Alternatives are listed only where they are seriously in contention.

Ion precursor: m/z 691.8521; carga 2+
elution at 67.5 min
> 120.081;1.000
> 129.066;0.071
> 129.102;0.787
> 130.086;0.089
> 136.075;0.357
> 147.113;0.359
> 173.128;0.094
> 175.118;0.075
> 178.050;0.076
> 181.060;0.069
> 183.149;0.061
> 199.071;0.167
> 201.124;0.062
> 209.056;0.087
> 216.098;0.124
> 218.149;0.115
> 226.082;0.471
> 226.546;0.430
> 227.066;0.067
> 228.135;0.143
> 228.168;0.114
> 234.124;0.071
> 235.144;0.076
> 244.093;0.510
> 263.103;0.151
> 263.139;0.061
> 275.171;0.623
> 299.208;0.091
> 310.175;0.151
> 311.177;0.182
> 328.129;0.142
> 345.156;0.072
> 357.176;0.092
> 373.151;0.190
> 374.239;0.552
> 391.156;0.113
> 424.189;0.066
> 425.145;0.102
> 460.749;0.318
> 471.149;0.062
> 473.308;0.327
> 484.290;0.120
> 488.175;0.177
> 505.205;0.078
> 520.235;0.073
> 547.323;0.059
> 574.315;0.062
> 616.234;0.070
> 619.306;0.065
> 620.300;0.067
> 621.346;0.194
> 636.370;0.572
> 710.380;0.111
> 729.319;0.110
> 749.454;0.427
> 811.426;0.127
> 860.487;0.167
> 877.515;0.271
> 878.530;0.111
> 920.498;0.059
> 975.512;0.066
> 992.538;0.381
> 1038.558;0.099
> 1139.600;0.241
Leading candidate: ENFDQLYVVGAK 0.99
Mods: none | Theoretical neutral mass: 1381.6878 Da | Error: +1.3 ppm | Intensity explained: 73% | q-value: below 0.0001 | Source protein: ATP synthase gamma chain (atpG, H9UB86) | Location: 103-114 | Observed mass: 1381.690 Da
Identified fragments:
imm F 120.081
y1-H2O 129.102
y3 275.171
y6 636.370
y4 374.239
b2 244.093
b2-H2O 226.082
y7 749.454
y9 992.538
y1 147.113
imm Y 136.075
y5 473.308
y8 877.515
y10 1139.600
b3-H2O 373.151
b4-H2O 488.175
y8-NH3 860.487
internal FD 263.103
y6-NH3++ 310.175
internal VGA 228.135
a2 216.098
y2 218.149
b3 391.156
b6-H2O 729.319
internal DQL 357.176
y1-NH3 130.086
internal NFDQ 505.205
internal YV-CO 235.144
internal DQLY 520.235
internal GA 129.066
b5-H2O 616.234
b2-NH3 227.066
y9-NH3 975.512
y2-NH3 201.124
internal YV 263.139

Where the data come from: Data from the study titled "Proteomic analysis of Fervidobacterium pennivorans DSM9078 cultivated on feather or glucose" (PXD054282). Species: Fervidobacterium pennivorans DSM 9078. Experimental condition: strain: DSM 9078; genome: CP003260. The digestion used trypsin. Measured on Orbitrap Exploris 480.